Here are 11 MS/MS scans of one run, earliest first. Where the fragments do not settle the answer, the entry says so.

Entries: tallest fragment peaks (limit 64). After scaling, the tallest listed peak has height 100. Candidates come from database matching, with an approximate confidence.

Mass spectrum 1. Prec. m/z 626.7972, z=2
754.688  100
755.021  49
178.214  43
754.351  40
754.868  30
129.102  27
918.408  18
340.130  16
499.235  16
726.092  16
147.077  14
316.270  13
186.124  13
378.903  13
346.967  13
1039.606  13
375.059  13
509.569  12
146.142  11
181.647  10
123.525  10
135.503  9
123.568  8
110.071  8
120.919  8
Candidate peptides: no peptide assigned

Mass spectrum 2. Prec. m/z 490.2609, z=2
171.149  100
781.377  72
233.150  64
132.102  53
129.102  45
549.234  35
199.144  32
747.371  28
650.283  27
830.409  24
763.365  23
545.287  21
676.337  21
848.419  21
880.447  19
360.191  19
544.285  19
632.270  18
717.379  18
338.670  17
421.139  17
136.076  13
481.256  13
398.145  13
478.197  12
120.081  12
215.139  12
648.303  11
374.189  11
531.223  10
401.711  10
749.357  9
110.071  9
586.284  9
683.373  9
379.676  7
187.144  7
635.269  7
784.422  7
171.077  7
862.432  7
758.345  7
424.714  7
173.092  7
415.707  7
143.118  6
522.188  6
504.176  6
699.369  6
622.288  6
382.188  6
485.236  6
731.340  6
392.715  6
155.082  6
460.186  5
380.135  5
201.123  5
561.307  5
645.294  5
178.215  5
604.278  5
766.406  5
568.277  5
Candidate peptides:
1. VVKSM[Oxidation]DATL (confidence 95%)
Theoretical neutral mass: 978.5056 Da; Error: +1.7 ppm; From protein: Charged multivesicular body protein 1b (CHMP1B, Q7LBR1)
What each peak is: a(2) (171.149); y(7) (781.377); y(2) (233.150); y(1) (132.102); b(2) (199.144); b(7) (747.371); b(8)-H2O (830.409); y(7)-H2O (763.365); b(6) (676.337); b(8) (848.419); y(8) (880.447); b(5)-NH3 (544.285); y(7)-CH4SO (717.379); b(6)^2+ (338.670); SM[Oxidation]DA internal (421.139); parent-H2O^2+ (481.256); KSM[Oxidation]D internal (478.197); y(2)-H2O (215.139); b(7)^2+ (374.189); b(7)-CH4SO (683.373); y(6)-H2O (635.269); b(8)-CH4SO (784.422); y(8)-H2O (862.432); b(8)^2+ (424.714); AT internal (173.092); b(8)-H2O^2+ (415.707); y(7)-H2O^2+ (382.188); AT-H2O internal (155.082); b(5) (561.307)

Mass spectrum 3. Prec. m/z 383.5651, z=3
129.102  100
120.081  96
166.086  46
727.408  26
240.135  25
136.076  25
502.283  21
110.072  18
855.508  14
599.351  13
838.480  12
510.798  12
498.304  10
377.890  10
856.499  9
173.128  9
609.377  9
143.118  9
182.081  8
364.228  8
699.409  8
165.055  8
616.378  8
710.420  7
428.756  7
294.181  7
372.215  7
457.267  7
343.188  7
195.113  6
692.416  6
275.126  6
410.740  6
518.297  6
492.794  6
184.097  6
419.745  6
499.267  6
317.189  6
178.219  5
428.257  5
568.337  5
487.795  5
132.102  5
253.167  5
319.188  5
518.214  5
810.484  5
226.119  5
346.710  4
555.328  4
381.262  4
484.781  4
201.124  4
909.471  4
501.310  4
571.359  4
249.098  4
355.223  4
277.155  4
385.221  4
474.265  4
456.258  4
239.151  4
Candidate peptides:
1. KLRVETQKF (confidence 90%)
Theoretical neutral mass: 1147.6713 Da; Error: +1.8 ppm; From protein: Formin-binding protein 1 (FNBP1, Q96RU3)
What each peak is: imm(F) (120.081); y(1) (166.086); y(8)-NH3^2+ (502.283); b(7) (855.508); b(7)-NH3 (838.480); y(8)^2+ (510.798); LRVE internal (498.304); parent-NH3^3+ (377.890); b(5)-NH3 (609.377); b(6)^2+ (364.228); b(6)-NH3 (710.420); y(2) (294.181); b(7)-NH3^2+ (419.745); b(7)^2+ (428.257); b(3)-NH3 (381.262); b(6)-H2O^2+ (355.223); y(2)-NH3 (277.155); RVE internal (385.221)

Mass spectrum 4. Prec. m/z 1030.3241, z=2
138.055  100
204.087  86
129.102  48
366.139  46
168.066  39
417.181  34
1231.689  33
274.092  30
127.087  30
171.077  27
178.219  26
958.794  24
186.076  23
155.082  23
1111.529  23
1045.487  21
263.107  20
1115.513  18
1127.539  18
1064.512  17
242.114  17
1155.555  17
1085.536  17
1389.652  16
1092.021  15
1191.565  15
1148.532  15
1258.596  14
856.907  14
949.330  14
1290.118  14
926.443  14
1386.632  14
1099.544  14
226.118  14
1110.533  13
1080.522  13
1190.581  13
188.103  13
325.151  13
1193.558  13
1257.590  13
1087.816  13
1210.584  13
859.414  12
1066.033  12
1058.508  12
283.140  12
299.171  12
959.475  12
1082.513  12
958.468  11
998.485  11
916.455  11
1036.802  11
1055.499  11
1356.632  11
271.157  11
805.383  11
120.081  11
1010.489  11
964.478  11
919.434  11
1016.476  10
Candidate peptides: unidentified

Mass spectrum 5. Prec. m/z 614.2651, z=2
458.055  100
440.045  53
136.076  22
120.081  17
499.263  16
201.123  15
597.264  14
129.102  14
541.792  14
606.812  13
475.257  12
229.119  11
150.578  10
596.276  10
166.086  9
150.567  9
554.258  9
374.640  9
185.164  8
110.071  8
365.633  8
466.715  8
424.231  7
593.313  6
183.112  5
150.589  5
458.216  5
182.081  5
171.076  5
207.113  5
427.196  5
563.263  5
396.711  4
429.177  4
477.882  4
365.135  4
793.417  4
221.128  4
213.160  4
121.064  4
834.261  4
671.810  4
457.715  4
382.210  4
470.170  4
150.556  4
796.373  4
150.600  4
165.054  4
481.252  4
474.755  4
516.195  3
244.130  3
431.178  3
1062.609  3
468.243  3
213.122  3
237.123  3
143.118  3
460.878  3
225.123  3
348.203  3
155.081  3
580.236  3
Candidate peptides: no reliable match

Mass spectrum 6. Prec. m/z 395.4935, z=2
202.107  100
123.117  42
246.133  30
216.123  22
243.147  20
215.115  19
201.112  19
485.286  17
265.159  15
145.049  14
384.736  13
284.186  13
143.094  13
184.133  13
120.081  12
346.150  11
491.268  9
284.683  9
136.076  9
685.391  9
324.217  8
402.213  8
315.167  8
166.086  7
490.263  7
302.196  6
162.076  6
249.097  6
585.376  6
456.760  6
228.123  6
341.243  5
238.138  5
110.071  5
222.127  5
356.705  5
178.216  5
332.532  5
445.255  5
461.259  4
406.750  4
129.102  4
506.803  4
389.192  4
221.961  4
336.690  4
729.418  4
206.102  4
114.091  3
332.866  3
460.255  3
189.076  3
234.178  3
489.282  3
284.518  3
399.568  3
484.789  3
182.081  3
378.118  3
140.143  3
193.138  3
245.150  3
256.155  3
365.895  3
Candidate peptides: none found

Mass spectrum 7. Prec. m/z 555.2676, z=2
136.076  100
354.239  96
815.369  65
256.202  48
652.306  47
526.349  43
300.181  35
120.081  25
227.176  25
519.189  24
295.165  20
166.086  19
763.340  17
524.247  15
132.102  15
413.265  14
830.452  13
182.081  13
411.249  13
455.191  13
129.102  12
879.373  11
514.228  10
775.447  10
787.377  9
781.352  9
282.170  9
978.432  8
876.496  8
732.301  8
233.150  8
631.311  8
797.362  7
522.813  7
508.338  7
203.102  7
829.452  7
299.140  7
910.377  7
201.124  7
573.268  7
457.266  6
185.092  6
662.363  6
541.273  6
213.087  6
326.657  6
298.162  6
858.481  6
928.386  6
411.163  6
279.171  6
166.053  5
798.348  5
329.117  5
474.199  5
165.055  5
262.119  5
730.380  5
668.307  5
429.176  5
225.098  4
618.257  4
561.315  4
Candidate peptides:
1. SHGELQYYL (confidence 95%)
Theoretical neutral mass: 1108.5189 Da; Error: +1.6 ppm; From protein: U5 small nuclear ribonucleoprotein 200 kDa helicase (SNRNP200, O75643)
What each peak is: imm(Y) (136.076); b(7) (815.369); b(6) (652.306); y(2) (295.165); b(5) (524.247); y(1) (132.102); QYY internal (455.191); a(7) (787.377); b(8) (978.432); b(7)-H2O (797.362); b(6)^2+ (326.657); b(4) (411.163); b(7)-NH3 (798.348); b(2) (225.098)
Probable co-eluting peptide: RYLQTLTTI (2+, m/z 554.82): y(2) (233.150); b(4) (561.315); b(5) (662.363); b(6) (775.447); b(7) (876.496)

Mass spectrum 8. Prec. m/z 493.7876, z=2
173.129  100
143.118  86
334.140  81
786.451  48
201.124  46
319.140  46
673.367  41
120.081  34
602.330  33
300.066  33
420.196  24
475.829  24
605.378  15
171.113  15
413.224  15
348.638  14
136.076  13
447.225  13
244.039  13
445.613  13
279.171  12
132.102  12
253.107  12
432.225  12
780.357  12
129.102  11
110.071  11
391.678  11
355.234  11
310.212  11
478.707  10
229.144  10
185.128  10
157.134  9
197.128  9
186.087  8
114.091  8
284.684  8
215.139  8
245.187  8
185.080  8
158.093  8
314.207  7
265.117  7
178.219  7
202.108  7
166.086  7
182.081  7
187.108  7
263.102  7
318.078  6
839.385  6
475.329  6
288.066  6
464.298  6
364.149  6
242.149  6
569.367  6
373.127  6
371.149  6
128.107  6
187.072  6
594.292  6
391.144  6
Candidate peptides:
1. SIIAGLLHY (confidence 95%)
Theoretical neutral mass: 985.5597 Da; Error: +1.0 ppm; From protein: Adhesion G protein-coupled receptor L4 (ADGRL4, Q9HBW9)
What each peak is: a(2) (173.129); y(7) (786.451); b(2) (201.124); y(2) (319.140); y(6) (673.367); y(5) (602.330); imm(Y) (136.076); y(3) (432.225); imm(H) (110.071); IIAG internal (355.234); b(3) (314.207); y(1) (182.081); IAG internal (242.149)

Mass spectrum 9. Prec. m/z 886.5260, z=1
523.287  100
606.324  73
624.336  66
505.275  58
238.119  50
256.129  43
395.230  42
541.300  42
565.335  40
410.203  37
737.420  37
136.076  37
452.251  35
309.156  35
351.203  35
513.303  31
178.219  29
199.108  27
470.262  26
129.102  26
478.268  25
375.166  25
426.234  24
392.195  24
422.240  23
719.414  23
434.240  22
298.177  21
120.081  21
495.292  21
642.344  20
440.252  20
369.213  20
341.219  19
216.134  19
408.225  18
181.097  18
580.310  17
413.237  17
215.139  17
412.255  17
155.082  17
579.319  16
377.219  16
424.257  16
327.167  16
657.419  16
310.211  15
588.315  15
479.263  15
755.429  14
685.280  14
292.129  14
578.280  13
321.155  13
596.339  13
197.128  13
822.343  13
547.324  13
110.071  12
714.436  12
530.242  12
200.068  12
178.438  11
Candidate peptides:
1. TAGPTLTIL (confidence 95%)
Theoretical neutral mass: 885.5171 Da; Error: +1.8 ppm; From protein: Phospholipid phosphatase-related protein type 2 (PLPPR2, Q96GM1)
What each peak is: b(6)-H2O (523.287); b(7)-H2O (624.336); GPT-H2O internal (238.119); GPT internal (256.129); b(6) (541.300); b(5)-H2O (410.203); b(8)-H2O (737.420); b(4)-H2O (309.156); a(6) (513.303); b(7) (642.344); GPTL internal (369.213); PTLT internal (413.237); b(4) (327.167); y(6) (657.419); b(8) (755.429); y(7) (714.436)

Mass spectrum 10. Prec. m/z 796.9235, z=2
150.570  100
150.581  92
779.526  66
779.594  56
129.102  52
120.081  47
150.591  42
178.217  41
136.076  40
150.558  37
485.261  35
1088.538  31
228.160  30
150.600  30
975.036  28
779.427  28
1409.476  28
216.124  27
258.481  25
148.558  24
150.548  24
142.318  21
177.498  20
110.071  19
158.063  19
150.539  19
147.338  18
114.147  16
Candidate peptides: no peptide assigned

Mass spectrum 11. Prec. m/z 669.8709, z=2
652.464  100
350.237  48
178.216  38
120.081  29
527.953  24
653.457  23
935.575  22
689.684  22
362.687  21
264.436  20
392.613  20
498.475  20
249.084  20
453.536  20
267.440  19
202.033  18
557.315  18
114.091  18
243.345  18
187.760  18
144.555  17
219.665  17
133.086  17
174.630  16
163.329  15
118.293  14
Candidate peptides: unidentified

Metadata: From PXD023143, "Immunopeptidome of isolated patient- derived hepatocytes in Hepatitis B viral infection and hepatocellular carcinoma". The origin of the sample is Homo sapiens. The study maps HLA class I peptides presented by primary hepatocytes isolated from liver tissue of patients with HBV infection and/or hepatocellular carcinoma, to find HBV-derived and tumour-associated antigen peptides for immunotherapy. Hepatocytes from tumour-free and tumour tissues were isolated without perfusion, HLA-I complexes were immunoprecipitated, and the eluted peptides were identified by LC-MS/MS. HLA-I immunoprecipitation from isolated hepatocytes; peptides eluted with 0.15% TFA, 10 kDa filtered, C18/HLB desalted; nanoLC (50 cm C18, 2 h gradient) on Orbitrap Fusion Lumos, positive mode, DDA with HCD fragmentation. Sample details: extract: HLA-I bound peptides (immunoprecipitation). The peptides were measured without protease digestion. Spectra were acquired by HCD fragmentation; the instrument was Orbitrap Fusion Lumos.